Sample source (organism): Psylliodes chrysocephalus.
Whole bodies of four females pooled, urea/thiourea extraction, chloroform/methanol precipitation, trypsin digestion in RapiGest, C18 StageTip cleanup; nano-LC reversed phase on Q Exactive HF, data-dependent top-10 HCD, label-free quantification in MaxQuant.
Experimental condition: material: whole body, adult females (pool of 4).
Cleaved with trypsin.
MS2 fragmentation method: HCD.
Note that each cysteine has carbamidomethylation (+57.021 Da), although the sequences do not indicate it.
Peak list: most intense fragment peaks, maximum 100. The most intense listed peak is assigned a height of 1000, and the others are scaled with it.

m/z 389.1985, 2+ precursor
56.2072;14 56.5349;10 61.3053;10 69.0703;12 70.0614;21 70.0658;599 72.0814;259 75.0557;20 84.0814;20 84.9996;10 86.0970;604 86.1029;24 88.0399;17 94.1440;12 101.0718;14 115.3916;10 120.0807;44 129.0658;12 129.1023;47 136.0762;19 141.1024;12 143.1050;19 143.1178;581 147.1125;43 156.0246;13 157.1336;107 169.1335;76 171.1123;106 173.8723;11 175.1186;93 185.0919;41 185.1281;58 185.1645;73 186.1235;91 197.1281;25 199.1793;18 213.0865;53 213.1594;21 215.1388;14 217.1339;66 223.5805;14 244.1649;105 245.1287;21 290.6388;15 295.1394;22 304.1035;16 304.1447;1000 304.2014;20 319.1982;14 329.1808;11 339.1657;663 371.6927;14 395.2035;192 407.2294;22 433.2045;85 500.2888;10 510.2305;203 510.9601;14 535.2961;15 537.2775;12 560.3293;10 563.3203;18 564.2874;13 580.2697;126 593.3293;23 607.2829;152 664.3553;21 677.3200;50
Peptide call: GIPDGYR (prob. 70%)
Assigned peaks: imm(P) 70.0658, imm(L/I) 86.0970, imm(D) 88.0399, imm(Y) 136.0762, a2 143.1178, b2 171.1123, y1 175.1186, internal-PD-CO 185.0919, internal-PD 213.0865, y5-H2O 2+ 295.1394, y5 2+ 304.1447, y3 395.2035, y4 510.2305, y5 607.2829